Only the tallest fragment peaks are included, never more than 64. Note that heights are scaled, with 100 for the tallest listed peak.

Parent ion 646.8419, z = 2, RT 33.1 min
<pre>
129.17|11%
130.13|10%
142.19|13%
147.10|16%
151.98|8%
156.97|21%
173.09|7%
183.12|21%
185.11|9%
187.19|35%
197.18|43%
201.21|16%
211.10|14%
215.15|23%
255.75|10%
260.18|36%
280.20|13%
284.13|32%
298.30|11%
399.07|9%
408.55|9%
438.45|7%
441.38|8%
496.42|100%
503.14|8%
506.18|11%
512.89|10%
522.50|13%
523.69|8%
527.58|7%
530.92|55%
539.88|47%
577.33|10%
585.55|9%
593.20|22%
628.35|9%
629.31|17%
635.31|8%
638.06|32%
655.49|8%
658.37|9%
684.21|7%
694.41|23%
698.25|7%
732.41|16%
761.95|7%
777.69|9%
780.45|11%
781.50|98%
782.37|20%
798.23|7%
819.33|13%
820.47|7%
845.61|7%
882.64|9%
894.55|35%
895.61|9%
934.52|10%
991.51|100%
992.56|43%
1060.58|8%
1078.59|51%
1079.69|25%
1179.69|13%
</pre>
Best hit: LTSPISTSMDIK, 99%
Modified residues: none
Chemical formula: C55H97N13O20S
Error: -0.1 ppm
Explained intensity: 68%
Backbone bonds with an ion: 10 of 11
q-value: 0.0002
From protein: Copper amine oxidase domain protein (Ccel_1146, B8I003)
Taxon: Ruminiclostridium cellulolyticum
Observed mass: 1291.669 Da
Order not shown by the fragments: M9-D10
Explained peaks: 147.10 -> y1, 260.18 -> y2, 506.18 -> y4, 593.20 -> y5, 694.41 -> y6, 781.50 -> y7, 894.55 -> y8, 991.51 -> y9, 496.42 -> y9 2+, 1078.59 -> y10, 539.88 -> y10 2+, 1179.69 -> y11, 215.15 -> b2, 129.17 -> y1-H2O, 1060.58 -> y10-H2O, 530.92 -> y10-H2O 2+, 197.18 -> b2-H2O, 284.13 -> b3-H2O, 187.19 -> a2, 638.06 -> p-H2O 2+, 782.37 -> y7 iso1, 895.61 -> y8 iso1, 992.56 -> y9 iso1, 1079.69 -> y10 iso1

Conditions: The sample: organism: Ruminiclostridium cellulolyticum + Desulfovibrio vulgaris + Methanospirillum hungatei + Methanosaeta concilii; strain: H10 + Hildenborough + JF-1 + GP6; material: cells (quad-culture cell pellet); medium: modified VM medium with 10 g/L cellulose. Enzymatic digestion was performed using trypsin. Fragment spectra were generated by HCD and measured on LTQ Orbitrap Elite. Fragments were measured at unit resolution, so match them within 0.5 m/z.